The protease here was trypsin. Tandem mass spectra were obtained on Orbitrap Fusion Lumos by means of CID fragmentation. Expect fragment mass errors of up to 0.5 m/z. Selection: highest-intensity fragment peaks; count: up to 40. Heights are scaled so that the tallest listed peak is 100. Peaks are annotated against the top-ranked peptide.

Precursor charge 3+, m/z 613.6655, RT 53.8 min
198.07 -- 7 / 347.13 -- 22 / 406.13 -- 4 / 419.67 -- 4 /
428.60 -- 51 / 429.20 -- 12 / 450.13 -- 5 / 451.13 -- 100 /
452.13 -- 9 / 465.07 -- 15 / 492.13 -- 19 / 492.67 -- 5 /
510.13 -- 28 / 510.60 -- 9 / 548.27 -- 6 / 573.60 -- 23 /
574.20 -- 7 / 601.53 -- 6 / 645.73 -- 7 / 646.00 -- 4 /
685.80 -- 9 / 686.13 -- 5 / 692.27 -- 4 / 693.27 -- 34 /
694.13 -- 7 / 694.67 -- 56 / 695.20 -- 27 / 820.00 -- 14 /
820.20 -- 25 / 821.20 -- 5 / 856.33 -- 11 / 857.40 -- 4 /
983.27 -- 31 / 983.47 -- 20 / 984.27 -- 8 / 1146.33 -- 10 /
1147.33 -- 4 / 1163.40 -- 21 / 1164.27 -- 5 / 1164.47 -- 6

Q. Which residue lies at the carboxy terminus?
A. K, lysine.

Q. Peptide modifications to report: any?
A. Yes, a TMTpro tag on the N-terminus, glutarylation on K7 and a TMTpro tag on K8.

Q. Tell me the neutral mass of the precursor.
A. Taking the proton mass 1.00728 off the m/z and then multiplying by 3 gives 1837.975 Da.

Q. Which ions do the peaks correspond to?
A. 451.13 [y1 +K[+304.2071]], 693.27 [y2 +K[+114.0317]], 347.13 [y2^2], 856.33 [y3 +Y], 428.60 [y3^2], 510.13 [y4^2 +Y], 820.20 [b4], 983.27 [b5 +Y], 492.13 [b5^2], 1146.33 [b6 +Y], 573.60 [b6^2], 694.67 [b7^2 +K[+114.0317]], 685.80 [b7-18^2], 452.13 [y1 M+1], 694.13 [y2 M+1], 821.20 [b4 M+1], 857.40 [y3 M+1], 1147.33 [b6 M+1]

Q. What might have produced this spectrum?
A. [+304.2071]-AWEEYYK[+114.0317]K[+304.2071]
Confidence in the match: strong, 90%
Alternatives: none found

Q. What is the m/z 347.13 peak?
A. m/z 347.13 is y2^2: the last 2 residues (KK), charge 2+.

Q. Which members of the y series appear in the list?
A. y1, y2, y3 and y4.